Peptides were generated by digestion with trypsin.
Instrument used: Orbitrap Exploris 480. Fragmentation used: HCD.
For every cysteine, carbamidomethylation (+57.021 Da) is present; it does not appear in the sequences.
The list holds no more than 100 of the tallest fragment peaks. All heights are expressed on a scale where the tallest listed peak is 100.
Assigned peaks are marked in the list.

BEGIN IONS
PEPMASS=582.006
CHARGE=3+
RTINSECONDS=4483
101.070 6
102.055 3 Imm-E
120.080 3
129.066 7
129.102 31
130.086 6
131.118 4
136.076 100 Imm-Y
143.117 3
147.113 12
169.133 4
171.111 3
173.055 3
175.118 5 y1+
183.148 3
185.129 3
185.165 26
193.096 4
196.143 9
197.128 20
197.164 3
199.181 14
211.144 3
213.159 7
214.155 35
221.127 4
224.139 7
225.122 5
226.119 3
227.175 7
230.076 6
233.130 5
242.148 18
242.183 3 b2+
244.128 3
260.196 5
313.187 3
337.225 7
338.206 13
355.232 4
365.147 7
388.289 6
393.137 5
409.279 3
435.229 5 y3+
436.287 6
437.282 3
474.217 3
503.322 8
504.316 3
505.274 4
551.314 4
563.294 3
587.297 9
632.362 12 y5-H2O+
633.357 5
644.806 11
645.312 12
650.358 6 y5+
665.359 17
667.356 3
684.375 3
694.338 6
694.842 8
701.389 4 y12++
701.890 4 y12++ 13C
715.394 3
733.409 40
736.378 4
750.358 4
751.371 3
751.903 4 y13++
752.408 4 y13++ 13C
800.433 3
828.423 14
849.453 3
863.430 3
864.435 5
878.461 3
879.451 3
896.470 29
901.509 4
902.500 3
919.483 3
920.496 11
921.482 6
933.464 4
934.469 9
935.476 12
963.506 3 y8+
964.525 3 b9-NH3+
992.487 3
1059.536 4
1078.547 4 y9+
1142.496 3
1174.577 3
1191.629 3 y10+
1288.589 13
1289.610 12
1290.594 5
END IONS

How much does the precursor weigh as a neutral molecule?
A neutral mass of 1742.996 Da follows from (m/z − 1.00728) × 3.

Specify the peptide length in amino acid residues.
It contains 15 residues.

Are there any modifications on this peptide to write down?
No, none.

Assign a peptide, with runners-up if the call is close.
KITPILDEALSKPYR [0.98]
Further peaks fit a co-eluting peptide: QILVDGGYYTEDKLK, 3+, precursor 581.30. Ions: y1+ 147.113, b2+ 242.148, y2+ 260.196, b3+ 355.232, y3+ 388.289, y6+ 733.409, y7+ 896.470, y8+ 1059.536, y11+ 1288.589